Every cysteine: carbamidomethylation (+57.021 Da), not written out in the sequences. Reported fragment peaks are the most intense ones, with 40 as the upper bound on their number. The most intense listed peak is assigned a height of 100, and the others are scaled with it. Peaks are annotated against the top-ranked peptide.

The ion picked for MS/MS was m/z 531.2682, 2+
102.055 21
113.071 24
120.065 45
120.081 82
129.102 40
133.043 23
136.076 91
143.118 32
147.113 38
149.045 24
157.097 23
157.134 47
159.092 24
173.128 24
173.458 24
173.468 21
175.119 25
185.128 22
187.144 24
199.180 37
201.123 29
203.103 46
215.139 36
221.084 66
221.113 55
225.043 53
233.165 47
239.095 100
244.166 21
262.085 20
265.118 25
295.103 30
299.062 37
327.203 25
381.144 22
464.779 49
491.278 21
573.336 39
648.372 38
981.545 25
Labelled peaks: 102.06 (y1-H2O), 120.07 (y1), 129.10 (a2), 133.04 (C(cam) immonium), 157.10 (b2), 203.10 (y2-H2O), 221.11 (y2), 327.20 (b4), 381.14 (y3)
Sequence: VGIGPGSICTT
Certainty: secure, 99%
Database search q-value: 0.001
Peptide ends: one end was not made by the enzyme

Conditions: Peptides were generated by digestion with trypsin. The fragmentation method was HCD, and the measurements were made on Orbitrap Fusion.